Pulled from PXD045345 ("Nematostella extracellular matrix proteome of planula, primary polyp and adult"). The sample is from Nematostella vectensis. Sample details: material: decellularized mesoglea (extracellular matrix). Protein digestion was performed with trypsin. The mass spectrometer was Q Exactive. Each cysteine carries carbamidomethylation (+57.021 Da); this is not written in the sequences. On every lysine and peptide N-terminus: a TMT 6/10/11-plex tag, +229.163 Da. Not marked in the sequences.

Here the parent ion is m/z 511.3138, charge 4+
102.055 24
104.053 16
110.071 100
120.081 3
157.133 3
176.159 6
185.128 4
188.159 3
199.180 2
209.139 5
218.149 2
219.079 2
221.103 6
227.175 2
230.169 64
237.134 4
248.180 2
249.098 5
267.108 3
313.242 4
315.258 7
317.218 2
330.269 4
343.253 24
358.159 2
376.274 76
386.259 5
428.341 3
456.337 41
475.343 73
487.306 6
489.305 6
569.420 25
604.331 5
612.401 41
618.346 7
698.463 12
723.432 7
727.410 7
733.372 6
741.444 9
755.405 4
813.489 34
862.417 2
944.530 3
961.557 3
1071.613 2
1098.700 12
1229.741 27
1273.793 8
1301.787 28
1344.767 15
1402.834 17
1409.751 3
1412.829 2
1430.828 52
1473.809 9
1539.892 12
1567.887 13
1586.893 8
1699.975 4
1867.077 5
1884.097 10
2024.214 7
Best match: LILEDMKEHVK, very strong, 99%
Mods: only the fixed ones
Monoisotopic mass: 2041.2214 Da
Backbone bonds with an ion: 10 of 10
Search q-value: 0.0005
Neutral mass: 2041.226 Da
Stretches of unproven order: none
Annotated peaks: immonium E at 102.055, immonium M at 104.053, immonium H at 110.071, internal IL-CO at 199.180, internal HV-CO at 209.139, internal IL at 227.175, cleaved tag at 230.169, internal HV at 237.134, internal EH-H2O at 249.098, internal EH at 267.108, a1 at 315.258, b1 at 343.253, internal LED at 358.159, y1 at 376.274, a2 at 428.341, b2 at 456.337, y2 at 475.343, internal KE at 487.306, internal MK at 489.305, b3 at 569.420, internal DMK at 604.331, y3 at 612.401, internal MKE at 618.346, b4 at 698.463, y4-H2O at 723.432, internal EDMK at 733.372, y4 at 741.444, internal MKEH at 755.405, b5 at 813.489, b6 at 944.530, y5 at 1098.700, y6 at 1229.741, a7 at 1273.793, b7 at 1301.787, y7 at 1344.767, a8 at 1402.834, b8-H2O at 1412.829, b8 at 1430.828, y8 at 1473.809, a9 at 1539.892, b9 at 1567.887, y9 at 1586.893, y10 at 1699.975